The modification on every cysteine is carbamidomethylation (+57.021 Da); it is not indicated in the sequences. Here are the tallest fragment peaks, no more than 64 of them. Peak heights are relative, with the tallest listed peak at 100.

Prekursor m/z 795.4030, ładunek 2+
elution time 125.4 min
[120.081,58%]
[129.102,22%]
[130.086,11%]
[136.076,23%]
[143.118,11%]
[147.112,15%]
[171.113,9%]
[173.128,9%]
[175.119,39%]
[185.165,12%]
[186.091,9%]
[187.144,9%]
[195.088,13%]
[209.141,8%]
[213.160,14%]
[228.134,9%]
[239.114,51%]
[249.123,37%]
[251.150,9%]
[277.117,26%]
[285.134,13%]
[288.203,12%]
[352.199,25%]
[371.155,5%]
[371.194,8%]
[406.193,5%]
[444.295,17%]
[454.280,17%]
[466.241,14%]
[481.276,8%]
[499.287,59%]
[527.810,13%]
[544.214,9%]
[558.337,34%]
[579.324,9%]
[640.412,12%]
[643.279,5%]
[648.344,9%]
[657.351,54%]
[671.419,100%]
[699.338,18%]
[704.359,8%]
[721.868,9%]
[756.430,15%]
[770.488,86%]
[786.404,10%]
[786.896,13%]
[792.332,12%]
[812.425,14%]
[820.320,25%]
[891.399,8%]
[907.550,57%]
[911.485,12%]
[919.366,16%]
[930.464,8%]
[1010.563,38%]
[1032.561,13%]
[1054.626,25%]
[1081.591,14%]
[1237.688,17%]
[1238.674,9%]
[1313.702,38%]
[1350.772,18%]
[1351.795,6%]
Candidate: FQ[Deamidated]SGDFHVINGVLR (confident)
Mods: deamidation on Q2
Cleavages seen: 10 of 13
Protein: Exportin-2 (CSE1L, P55060)
Residues: 138-151
Precursor neutral mass: 1588.791 Da
Order not shown by the fragments: S3-D5, G11-V12
Peaks accounted for: 175.119 y1, 288.203 y2, 444.295 y4, 558.337 y5, 671.419 y6, 770.488 y7, 907.550 y8, 454.280 y8^2+, 1054.626 y9, 527.810 y9^2+, 1313.702 y12, 657.351 y12^2+, 721.868 y13^2+, 277.117 b2, 820.320 b7, 648.344 y12-H2O^2+, 699.338 b13-H2O^2+, 249.123 a2, 792.332 a7, 786.404 p-H2O^2+, 786.896 p-NH3^2+, 185.165 int(VI-CO), 213.160 int(VI), 228.134 int(IN), 285.134 int(FH), 120.081 immonium F

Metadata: The sample analysed here came from Homo sapiens. Sample details: run type: fraction series; strain: HEK293; material: cells; dose: 250 µg peptide; fraction: 06. Enzyme used for proteolysis: trypsin. These are HCD spectra.